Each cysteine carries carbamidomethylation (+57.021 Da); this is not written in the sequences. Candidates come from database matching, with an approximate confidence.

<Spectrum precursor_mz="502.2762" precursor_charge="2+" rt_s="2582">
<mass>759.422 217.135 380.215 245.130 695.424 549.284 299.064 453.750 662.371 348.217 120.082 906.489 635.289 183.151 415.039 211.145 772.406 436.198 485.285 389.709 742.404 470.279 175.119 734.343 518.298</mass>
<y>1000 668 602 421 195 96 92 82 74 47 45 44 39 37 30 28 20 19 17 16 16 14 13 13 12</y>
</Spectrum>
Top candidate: PFPLLM[Oxidation]NR (confident, 99%)
Mods: oxidation on M6 | Chemical formula: C46H74N12O11S | Monoisotopic mass: 1002.5321 Da | Precursor error: +5.7 ppm | Cleavages seen: 6 of 7 | Protein: EF-hand domain-containing protein 1 (EFHC1, Q5JVL4)
Fragment matches: y1 at 175.119 | y3 at 436.198 | y4 at 549.284 | y5 at 662.371 | y6 at 759.422 | y6(2+) at 380.215 | y7 at 906.489 | y7(2+) at 453.750 | b2 at 245.130 | y4-64 at 485.285 | y6-64 at 695.424 | y6-64(2+) at 348.217 | a2 at 217.135 | p-64(2+) at 470.279 | int PL-28 at 183.151 | int PL at 211.145 | F immonium at 120.082

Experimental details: The sample material stems from Homo sapiens. How were the ions fragmented? By HCD.